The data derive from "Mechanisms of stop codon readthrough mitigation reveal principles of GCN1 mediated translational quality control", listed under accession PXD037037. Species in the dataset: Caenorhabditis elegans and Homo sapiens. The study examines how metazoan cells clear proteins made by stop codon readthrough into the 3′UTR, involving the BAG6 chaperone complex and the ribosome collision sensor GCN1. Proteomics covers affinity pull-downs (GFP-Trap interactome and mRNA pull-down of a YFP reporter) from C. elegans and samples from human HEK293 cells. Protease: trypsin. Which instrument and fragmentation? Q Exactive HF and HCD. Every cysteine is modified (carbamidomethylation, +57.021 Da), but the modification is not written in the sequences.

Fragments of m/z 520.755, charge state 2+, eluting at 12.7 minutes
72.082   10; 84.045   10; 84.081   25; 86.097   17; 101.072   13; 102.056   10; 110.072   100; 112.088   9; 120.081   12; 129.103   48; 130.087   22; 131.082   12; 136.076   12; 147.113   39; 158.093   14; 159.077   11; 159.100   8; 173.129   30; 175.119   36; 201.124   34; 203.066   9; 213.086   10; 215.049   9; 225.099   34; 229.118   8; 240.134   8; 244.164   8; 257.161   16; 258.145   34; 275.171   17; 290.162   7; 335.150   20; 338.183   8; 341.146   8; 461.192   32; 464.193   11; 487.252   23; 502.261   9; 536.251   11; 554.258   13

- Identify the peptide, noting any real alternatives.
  {"HSISEPDQK": "99%"}

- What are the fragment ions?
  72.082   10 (n/a); 84.045   10 (immonium E-H2O); 84.081   25 (immonium K-NH3); 86.097   17 (immonium L/I); 101.072   13 (immonium Q); 102.056   10 (immonium E); 110.072   100 (immonium H); 112.088   9 (n/a); 120.081   12 (n/a); 129.103   48 (y1-H2O+); 130.087   22 (y1-NH3+); 131.082   12 (n/a); 136.076   12 (n/a); 147.113   39 (y1+); 158.093   14 (n/a); 159.077   11 (n/a); 159.100   8 (n/a); 173.129   30 (internal SI-CO); 175.119   36 (n/a); 201.124   34 (internal SI); 203.066   9 (n/a); 213.086   10 (internal PD); 215.049   9 (n/a); 225.099   34 (b2+); 229.118   8 (n/a); 240.134   8 (n/a); 244.164   8 (n/a); 257.161   16 (y2-H2O+); 258.145   34 (y2-NH3+); 275.171   17 (y2+); 290.162   7 (n/a); 335.150   20 (n/a); 338.183   8 (b3+); 341.146   8 (internal PDQ); 461.192   32 (n/a); 464.193   11 (n/a); 487.252   23 (y4+); 502.261   9 (n/a); 536.251   11 (b5-H2O+); 554.258   13 (b5+)

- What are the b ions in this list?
  b2, b3 and b5.

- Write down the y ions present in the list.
  y1, y2 and y4.

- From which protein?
  Solute carrier family 12 protein B0303.11 (B0303.11, P34261, Caenorhabditis elegans), residues 715 to 723.

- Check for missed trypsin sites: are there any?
  None.